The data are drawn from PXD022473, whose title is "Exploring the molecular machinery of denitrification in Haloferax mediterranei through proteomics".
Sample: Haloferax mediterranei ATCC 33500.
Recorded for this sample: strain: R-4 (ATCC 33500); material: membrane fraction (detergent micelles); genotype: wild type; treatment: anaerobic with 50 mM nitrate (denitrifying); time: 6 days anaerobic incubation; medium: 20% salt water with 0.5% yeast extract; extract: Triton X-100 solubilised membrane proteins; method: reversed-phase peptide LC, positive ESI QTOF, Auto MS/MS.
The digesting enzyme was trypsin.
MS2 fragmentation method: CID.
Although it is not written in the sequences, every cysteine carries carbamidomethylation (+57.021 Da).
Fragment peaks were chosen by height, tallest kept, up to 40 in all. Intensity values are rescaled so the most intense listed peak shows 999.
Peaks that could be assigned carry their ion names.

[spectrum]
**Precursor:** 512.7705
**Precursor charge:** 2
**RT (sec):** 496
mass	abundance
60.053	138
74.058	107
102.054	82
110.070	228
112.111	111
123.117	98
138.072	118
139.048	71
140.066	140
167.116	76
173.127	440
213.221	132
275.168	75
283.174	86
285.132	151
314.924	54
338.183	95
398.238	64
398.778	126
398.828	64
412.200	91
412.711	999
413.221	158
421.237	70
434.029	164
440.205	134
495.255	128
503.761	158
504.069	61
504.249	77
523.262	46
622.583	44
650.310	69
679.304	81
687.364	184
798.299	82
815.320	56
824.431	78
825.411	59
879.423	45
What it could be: no reliable match
Measured neutral mass: 1023.526 Da